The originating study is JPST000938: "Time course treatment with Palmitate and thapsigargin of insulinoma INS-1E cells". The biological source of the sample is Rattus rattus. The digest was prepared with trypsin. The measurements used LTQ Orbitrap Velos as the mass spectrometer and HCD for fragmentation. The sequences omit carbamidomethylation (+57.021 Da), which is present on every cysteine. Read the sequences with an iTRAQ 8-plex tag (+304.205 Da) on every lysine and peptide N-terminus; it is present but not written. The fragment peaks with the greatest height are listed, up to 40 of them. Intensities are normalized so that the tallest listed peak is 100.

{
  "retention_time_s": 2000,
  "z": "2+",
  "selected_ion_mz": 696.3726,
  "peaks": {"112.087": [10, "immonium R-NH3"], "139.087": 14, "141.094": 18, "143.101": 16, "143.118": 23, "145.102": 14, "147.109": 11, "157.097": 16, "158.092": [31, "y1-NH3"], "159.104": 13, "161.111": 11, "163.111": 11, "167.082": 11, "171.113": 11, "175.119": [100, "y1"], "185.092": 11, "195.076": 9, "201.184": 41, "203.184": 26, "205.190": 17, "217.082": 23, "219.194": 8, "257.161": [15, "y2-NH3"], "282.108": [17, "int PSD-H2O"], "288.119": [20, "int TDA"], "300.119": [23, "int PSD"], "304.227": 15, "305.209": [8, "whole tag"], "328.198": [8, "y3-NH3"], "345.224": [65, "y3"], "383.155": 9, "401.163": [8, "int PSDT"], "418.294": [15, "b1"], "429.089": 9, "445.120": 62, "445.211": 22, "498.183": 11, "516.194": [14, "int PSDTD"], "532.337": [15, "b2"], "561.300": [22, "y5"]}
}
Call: LNPSDTDAVR [99%]
Modified residues: only the fixed ones
Formula: C51[13C]7H98N17[15N]O21
Calculated mass: 1390.7359 Da
Mass error: -3.8 ppm
Share of listed intensity explained: 46%
Backbone bonds with an ion: 5 of 9
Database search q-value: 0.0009
Neutral mass: 1390.731 Da